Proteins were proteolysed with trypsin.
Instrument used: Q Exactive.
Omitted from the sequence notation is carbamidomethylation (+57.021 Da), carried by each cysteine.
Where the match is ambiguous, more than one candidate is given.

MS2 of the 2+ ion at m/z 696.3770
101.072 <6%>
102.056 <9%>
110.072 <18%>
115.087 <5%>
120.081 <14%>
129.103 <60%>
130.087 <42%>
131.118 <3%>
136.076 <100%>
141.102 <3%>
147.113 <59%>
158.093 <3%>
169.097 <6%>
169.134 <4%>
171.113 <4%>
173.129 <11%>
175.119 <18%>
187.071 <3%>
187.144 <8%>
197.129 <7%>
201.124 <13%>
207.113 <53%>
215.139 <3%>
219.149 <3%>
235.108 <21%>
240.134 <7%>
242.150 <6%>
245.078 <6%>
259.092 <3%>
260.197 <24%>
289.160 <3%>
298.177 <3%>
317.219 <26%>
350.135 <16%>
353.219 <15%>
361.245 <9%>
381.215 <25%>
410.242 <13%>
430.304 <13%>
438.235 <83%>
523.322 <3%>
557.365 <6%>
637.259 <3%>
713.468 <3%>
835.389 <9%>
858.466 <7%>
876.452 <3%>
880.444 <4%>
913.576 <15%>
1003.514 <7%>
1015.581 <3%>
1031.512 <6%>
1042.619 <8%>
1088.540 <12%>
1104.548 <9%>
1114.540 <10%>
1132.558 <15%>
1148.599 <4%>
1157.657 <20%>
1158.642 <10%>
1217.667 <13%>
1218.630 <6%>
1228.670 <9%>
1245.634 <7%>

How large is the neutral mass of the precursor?
The value is 1390.739 Da, the product of (m/z − 1.00728) and 2.

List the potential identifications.
YADESLRPVTIK
Confidence: very high, 99%

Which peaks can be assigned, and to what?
{"102.056": "E immonium", "129.103": "y1-H2O", "130.087": "y1-NH3", "136.076": "Y immonium", "147.113": "y1", "169.134": "int. PV-CO", "173.129": "int. SL-CO", "187.071": "int. AD", "187.144": "int. TI-CO", "197.129": "int. PV", "201.124": "int. SL", "207.113": "a2", "215.139": "int. TI", "235.108": "b2", "245.078": "int. DE", "260.197": "y2", "298.177": "int. PVT", "350.135": "b3", "361.245": "y3", "557.365": "y5", "713.468": "y6", "835.389": "b7", "913.576": "y8", "1003.514": "a9", "1031.512": "b9", "1042.619": "y9", "1114.540": "b10-H2O", "1132.558": "b10", "1157.657": "y10", "1228.670": "y11", "1245.634": "b11"}

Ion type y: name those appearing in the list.
y1, y2, y3, y5, y6, y8, y9, y10 and y11.